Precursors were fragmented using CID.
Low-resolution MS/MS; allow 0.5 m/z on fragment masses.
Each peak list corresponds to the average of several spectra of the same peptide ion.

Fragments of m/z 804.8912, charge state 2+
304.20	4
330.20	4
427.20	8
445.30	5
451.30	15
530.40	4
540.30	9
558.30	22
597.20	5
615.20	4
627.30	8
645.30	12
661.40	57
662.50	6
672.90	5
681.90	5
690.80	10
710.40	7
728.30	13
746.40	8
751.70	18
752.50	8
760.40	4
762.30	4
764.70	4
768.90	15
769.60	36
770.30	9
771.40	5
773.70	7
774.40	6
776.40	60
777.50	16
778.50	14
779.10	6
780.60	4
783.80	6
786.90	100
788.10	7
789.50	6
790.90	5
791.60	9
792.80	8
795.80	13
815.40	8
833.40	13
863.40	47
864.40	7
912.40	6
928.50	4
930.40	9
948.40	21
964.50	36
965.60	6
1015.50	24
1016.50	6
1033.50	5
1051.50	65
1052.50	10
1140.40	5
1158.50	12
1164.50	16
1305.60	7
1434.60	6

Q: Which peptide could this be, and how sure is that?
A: DLSELSTSDPIFER (confidence 99%)

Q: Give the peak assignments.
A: y2 = 304.20, y3 = 451.30, y5 = 661.40, y6 = 776.40, y7 = 863.40, y8 = 964.50, y9 = 1051.50, y10 = 1164.50, y12^2 = 690.80, b4 = 445.30, b5 = 558.30, b6 = 645.30, b7 = 746.40, b8 = 833.40, b9 = 948.40, b11 = 1158.50, b12 = 1305.60, b13 = 1434.60, y9-H2O = 1033.50, y12-H2O^2 = 681.90, b4-H2O = 427.20, b5-H2O = 540.30, b6-H2O = 627.30, b7-H2O = 728.30, b8-H2O = 815.40, b9-H2O = 930.40, a5 = 530.40, precursor-H2O^2 = 795.80, y5 iso1 = 662.50, y6 iso1 = 777.50, y7 iso1 = 864.40, y8 iso1 = 965.60, y9 iso1 = 1052.50

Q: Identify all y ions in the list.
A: y2, y3, y5, y6, y7, y8, y9, y10 and y12.

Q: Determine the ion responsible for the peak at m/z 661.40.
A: Identity of m/z 661.40: y5 - the last 5 residues (PIFER), charge 1+.